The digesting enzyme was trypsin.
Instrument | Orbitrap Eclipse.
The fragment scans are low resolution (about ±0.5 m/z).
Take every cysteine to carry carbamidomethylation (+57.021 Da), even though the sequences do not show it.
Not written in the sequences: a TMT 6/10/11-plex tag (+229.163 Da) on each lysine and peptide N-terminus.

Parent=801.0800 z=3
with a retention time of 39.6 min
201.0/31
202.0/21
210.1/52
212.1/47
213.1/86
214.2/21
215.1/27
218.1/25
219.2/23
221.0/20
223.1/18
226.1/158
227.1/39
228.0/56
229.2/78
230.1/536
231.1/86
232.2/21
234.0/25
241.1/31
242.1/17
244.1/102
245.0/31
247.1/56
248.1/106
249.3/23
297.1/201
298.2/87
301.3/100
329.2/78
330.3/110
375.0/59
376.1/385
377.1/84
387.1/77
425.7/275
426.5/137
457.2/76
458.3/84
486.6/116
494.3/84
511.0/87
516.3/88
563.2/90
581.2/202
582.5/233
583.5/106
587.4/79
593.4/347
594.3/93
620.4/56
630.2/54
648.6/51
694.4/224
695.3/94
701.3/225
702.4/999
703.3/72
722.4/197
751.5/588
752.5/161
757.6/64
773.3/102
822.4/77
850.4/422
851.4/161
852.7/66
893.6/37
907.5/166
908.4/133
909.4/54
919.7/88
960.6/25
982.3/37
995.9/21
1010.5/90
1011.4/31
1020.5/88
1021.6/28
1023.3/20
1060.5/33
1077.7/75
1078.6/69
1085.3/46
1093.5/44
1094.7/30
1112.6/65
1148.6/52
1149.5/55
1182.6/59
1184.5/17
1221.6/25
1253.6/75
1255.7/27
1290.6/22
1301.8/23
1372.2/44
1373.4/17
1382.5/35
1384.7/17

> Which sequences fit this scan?
* TYSIGVCTAAAGLGQEGCK (confidence 0.99)

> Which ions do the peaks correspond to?
* 376.1 = y1
* 593.4 = y3
* 297.1 = y3++
* 722.4 = y4
* 907.5 = y6
* 1020.5 = y7
* 511.0 = y7++
* 1077.7 = y8
* 1148.6 = y9
* 1290.6 = y11
* 494.3 = b2
* 581.2 = b3
* 694.4 = b4
* 751.5 = b5
* 1010.5 = b7
* 1182.6 = b9
* 1253.6 = b10
* 1060.5 = y8-NH3
* 563.2 = b3-H2O
* 1093.5 = b8-H2O
* 425.7 = y5++ or b6++
* 850.4 = y5 or b6
* 377.1 = y1 isotope
* 594.3 = y3 isotope
* 695.3 = b4 isotope
* 752.5 = b5 isotope
* 1011.4 = b7 isotope
* 1021.6 = y7 isotope

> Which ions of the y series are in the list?
y1, y3, y4, y6, y7, y8, y9 and y11.

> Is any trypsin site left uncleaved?
The peptide contains none.